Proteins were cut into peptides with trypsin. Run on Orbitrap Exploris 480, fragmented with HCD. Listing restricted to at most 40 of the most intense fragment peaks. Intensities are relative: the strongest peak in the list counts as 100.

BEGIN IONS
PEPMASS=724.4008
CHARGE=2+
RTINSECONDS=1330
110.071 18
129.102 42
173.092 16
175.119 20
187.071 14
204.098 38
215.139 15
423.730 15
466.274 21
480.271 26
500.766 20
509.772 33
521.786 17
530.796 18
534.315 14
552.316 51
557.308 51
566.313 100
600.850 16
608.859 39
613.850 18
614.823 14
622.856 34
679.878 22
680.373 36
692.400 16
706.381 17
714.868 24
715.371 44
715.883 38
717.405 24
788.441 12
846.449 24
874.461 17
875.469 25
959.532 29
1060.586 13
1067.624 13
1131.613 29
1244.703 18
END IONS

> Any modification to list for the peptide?
Yes. Mods: oxidation on M3.

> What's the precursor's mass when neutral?
It comes to 1446.787 Da, via (m/z − 1.00728) × 2.

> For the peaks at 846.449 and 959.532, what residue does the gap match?
The peaks are 113.083 apart, matching leucine or isoleucine (L/I) with residue mass 113.084.

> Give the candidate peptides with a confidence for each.
RAM(+15.99)TKLEITAINA
Match probability: 99%
Alternative assignments: nothing close

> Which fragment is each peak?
{"int. TA": 173.092, "y2-NH3": 187.071, "y2": 204.098, "int. IT": 215.139, "b7 2+": 423.730, "b8 2+": 480.271, "b9-H2O 2+": 521.786, "b9 2+": 530.796, "b10-H2O 2+": 557.308, "b10 2+": 566.313, "b11-H2O 2+": 613.850, "b11 2+": 622.856, "b12 2+": 679.878, "precursor-CH4SO 2+": 692.400, "precursor-NH3 2+": 715.883, "b6": 717.405, "b7": 846.449, "b8": 959.532, "b9": 1060.586, "b10-CH4SO": 1067.624, "b10": 1131.613, "b11": 1244.703}

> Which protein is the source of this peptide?
Large ribosomal subunit protein bL21 (rplU, B2UNV2), residues 93 to 105.

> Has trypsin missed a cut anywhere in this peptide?
Missed cleavages: 2; C-terminal to R1 and K5.

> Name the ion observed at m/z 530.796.
The peak at m/z 530.796 belongs to b9 2+, i.e. the first 9 residues (RAMTKLEIT), charge 2+.